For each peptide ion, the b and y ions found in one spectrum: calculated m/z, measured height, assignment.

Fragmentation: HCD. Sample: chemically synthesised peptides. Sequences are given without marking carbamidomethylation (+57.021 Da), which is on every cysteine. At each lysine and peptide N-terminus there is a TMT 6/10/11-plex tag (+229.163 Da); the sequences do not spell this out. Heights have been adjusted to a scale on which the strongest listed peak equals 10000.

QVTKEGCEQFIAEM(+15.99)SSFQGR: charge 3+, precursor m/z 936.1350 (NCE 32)
120.08[300] = immonium F
175.12[900] = y1
232.14[800] = y2
358.23[2900] = b1
360.20[500] = y3
457.30[1500] = b2
458.31[1600] = b4^2+
507.27[900] = y4
522.83[3501] = b5^2+
551.34[900] = b6^2+
558.34[800] = b3
594.30[1100] = y5
631.35[2100] = b7^2+
681.33[1899] = y6
695.87[4800] = b8^2+
759.90[8301] = b9^2+
828.37[1100] = y7
833.44[10000] = b10^2+
889.98[7900] = b11^2+
925.50[3999] = b12^2+
957.41[900] = y8
990.02[3000] = b13^2+
1028.45[2000] = y9
1063.54[400] = b14^2+
1141.53[700] = y10
1288.60[600] = y11

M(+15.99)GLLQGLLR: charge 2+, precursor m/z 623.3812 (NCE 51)
175.12[10000] = y1
288.20[1000] = y2
377.21[500] = b1
401.29[500] = y3
434.23[800] = b2
458.31[1300] = y4
547.31[1000] = b3
586.37[700] = y5
660.40[500] = b4
699.45[900] = y6
812.54[300] = y7
869.56[2900] = y8

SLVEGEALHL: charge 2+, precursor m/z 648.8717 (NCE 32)
269.16[10000] = y2
317.20[300] = b1
382.24[800] = y3
430.29[600] = b2
453.28[500] = y4
529.35[1300] = b3
583.32[3899] = b9^2+
639.35[400] = y6
658.40[1600] = b4
715.42[800] = b5
768.39[100] = y7
844.46[3201] = b6
915.50[7598] = b7
980.54[100] = y9
1028.58[8301] = b8

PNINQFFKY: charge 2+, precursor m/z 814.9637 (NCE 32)
441.27[3000] = b2
539.34[2300] = y2
554.35[3000] = b3
668.39[2800] = b4
686.41[3201] = y3
724.43[10000] = b8^2+
796.45[4099] = b5
833.48[3501] = y4
943.52[4399] = b6
961.53[2200] = y5
1075.58[6699] = y6
1090.59[2900] = b7
1188.66[1801] = y7
1302.70[1500] = y8

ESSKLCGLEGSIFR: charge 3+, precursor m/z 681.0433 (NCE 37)
175.12[8999] = y1
322.19[1000] = y2
359.21[3000] = b1
445.77[3000] = b4^2+
502.31[3000] = b5^2+
579.32[6001] = y5
582.33[3000] = b6^2+
610.84[3999] = b7^2+
667.38[5000] = b8^2+
708.37[2000] = y6
731.90[5000] = b9^2+
760.41[3999] = b10^2+
798.44[1000] = y12^2+
803.93[10000] = b11^2+
841.96[5000] = y13^2+
860.47[3000] = b12^2+
878.47[3000] = y8
934.01[3999] = b13^2+
1038.50[3000] = y9
1151.59[2000] = y10

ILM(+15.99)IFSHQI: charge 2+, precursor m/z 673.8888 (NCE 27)
260.16[1400] = y2
343.25[500] = b1
397.22[1700] = y3
456.34[300] = b2
484.25[700] = y4
544.31[2500] = b7^2+
603.37[300] = b3
608.34[10000] = b8^2+
631.32[300] = y5
716.46[600] = b4
863.53[1200] = b5
950.56[1600] = b6
1004.52[200] = y8
1087.62[1100] = b7

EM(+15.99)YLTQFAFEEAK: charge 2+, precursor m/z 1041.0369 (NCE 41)
359.21[10000] = b1
376.28[6802] = y1
447.31[6001] = y2
506.25[1899] = b2
576.36[2700] = y3
669.31[1000] = b3
705.40[1700] = y4
782.40[600] = b4
852.47[1500] = y5
883.44[300] = b5
923.50[1400] = y6
1011.50[300] = b6
1070.57[900] = y7
1158.57[100] = b7
1198.63[400] = y8
1299.68[300] = y9

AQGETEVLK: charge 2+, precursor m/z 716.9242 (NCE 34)
301.21[8101] = b1
376.28[10000] = y1
429.27[5298] = b2
486.29[1400] = b3
489.36[5498] = y2
566.82[200] = y8^2+
588.43[3101] = y3
615.33[3301] = b4
818.52[2100] = y5
845.42[3000] = b6
944.49[2600] = b7
947.56[400] = y6
1004.58[2100] = y7
1057.57[2100] = b8
1132.64[1400] = y8